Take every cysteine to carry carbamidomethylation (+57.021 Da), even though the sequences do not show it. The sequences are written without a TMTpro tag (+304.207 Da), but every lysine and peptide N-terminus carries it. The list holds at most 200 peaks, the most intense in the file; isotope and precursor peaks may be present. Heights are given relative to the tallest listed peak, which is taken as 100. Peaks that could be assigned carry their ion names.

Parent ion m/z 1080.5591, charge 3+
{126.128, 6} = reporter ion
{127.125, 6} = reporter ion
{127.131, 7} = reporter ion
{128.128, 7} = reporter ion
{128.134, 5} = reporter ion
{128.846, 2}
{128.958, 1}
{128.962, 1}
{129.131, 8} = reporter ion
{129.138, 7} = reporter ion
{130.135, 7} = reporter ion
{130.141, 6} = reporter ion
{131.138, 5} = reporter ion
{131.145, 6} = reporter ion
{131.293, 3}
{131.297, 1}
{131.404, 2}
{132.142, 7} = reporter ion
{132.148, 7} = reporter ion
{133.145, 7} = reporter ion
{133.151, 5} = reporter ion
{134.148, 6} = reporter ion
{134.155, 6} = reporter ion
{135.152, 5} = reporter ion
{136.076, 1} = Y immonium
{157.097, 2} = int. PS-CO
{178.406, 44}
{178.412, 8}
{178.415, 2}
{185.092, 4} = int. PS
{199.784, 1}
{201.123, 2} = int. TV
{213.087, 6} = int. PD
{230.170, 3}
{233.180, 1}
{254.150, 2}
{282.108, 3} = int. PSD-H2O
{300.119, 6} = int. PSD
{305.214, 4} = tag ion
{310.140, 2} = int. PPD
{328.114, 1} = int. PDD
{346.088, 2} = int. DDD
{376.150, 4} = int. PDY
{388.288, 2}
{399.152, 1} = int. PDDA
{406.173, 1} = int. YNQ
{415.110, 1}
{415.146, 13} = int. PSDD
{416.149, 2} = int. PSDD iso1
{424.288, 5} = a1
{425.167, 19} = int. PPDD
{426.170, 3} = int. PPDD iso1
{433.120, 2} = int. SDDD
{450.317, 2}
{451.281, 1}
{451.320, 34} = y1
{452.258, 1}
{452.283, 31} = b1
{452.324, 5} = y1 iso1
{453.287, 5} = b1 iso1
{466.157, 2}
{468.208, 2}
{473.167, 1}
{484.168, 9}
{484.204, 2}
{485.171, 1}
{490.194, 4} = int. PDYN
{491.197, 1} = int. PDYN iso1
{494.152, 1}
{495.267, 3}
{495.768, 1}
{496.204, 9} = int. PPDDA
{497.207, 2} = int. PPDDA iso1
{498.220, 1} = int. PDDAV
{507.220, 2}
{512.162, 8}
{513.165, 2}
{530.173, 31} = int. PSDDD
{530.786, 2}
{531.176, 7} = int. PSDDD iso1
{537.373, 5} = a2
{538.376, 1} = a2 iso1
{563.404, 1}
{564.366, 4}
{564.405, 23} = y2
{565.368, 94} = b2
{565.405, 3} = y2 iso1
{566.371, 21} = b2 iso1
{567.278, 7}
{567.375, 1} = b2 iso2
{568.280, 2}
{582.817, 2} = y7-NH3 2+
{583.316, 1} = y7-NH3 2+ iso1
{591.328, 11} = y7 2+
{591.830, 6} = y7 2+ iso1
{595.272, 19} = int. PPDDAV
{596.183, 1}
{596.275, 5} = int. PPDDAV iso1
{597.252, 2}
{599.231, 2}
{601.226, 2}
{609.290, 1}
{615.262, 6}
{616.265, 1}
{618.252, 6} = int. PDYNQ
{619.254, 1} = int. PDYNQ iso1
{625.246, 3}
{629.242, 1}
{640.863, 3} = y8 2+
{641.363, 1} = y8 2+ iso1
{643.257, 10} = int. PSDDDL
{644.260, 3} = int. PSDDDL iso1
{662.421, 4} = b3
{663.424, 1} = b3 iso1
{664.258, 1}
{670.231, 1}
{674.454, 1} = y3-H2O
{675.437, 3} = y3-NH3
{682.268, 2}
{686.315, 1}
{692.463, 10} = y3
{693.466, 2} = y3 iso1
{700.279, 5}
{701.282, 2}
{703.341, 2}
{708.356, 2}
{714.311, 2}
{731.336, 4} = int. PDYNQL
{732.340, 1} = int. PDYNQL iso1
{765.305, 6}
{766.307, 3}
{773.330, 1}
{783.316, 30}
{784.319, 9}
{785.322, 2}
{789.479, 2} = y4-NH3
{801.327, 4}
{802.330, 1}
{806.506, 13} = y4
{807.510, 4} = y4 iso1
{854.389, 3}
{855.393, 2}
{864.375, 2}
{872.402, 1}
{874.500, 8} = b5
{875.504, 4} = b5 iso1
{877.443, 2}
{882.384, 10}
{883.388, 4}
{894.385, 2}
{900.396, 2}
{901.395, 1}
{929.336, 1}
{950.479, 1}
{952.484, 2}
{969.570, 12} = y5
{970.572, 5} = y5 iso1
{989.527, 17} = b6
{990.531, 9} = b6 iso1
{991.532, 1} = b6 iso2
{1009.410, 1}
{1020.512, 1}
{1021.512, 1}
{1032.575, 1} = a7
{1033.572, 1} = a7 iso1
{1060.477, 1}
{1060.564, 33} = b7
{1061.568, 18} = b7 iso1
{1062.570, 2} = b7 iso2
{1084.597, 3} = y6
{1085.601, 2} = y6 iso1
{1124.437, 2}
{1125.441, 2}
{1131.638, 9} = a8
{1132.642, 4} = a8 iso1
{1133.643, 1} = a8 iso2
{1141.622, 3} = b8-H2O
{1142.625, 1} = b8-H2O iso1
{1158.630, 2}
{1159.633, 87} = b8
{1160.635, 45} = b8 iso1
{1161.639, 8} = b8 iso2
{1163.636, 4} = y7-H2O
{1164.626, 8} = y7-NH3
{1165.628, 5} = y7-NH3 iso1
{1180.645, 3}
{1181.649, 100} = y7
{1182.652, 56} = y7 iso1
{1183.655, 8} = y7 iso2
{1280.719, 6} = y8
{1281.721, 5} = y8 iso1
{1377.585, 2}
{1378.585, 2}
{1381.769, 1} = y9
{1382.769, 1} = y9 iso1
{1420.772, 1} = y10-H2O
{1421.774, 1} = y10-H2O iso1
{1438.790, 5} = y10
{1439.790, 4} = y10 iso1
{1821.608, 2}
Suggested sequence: FLPPDDAVPSDDDLGTVPDYNQLK - very strong
Modified residues: only the fixed ones
Calculated monoisotopic mass: 3238.6531 Da
Error: +0.7 ppm
Share of listed intensity explained: 80%
Bond coverage: 17 of 23
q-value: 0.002
Taxon: Homo sapiens
Neutral mass: 3238.655 Da
Order not shown by the fragments: P4-D5, P9-L14

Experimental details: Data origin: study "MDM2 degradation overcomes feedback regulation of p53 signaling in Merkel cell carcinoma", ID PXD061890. Sample from Homo sapiens. The enzyme used for digestion was trypsin. The measurements used Orbitrap Fusion Lumos as the mass spectrometer and HCD for fragmentation.